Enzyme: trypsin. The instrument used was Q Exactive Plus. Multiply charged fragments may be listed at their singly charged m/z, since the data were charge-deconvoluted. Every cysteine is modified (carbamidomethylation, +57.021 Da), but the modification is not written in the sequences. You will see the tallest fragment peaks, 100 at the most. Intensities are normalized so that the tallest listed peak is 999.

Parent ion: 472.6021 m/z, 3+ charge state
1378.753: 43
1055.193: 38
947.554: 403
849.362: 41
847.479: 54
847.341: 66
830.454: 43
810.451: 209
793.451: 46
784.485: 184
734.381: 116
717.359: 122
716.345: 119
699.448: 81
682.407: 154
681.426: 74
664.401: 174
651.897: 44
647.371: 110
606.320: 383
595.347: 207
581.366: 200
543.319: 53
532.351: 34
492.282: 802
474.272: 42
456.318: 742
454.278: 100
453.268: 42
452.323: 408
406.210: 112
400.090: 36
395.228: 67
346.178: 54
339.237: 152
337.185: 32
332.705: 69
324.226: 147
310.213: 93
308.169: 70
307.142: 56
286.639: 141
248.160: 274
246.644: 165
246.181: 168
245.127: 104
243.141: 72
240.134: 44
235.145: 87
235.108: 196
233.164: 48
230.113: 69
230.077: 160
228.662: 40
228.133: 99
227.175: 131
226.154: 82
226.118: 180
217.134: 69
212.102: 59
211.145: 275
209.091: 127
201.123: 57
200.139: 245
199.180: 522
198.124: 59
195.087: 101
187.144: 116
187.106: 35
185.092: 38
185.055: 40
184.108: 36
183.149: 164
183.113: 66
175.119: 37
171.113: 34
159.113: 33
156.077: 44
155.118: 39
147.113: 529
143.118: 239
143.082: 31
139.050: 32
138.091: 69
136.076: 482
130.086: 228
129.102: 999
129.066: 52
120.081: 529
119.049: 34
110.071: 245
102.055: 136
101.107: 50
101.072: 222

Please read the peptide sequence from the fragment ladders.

With m/z 472.6021 and charge 3+, the precursor has a neutral mass of 1414.784 Da.

With water plus a proton (19.018) as the starting point, the y ladder from the C-terminus reads:
y1 147.113: +128.095 = K
y2 248.160: +101.047 = T
y3 395.228: +147.068 = F
y4 492.282: +97.054 = P
y5 606.320: +114.038 = N
y6 734.381: +128.061 = Q
From: last y ion; to: whole peptide (MH+); difference: 681.41 = residues left unassigned

b ions, from the N-terminus, starting at a proton (1.007):
b2 226.154: +225.147 = possibly K + P (order not shown)
b3 339.237: +113.083 = L/I
b4 452.323: +113.086 = L/I
b5 581.366: +129.043 = E
b6 682.407: +101.041 = T

From these steps alone: [gap 225.147]LLETQNPFTK. Any L could be I.

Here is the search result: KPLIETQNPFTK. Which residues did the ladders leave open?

KP accounts for the 225.147 gap (calc. 225.148).
Total: 1414.782 Da calculated, 1414.784 Da from the precursor.

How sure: confident
Fragment ions: 147.113: y1 | 248.160: y2 | 395.228: y3 | 492.282: y4 | 246.644: y4^2 | 606.320: y5 | 734.381: y6 | 226.154: b2 | 339.237: b3 | 452.323: b4 | 581.366: b5 | 682.407: b6 | 129.102: y1-H2O | 130.086: y1-NH3 | 474.272: y4-H2O | 717.359: y6-NH3 | 664.401: b6-H2O | 332.705: b6-H2O^2 | 793.451: b7-NH3 | 101.107: a1 | 324.226: int. PLI | 346.178: int. PFT | 453.268: int. PLIE | 101.072: Q immonium | 102.055: E immonium | 120.081: F immonium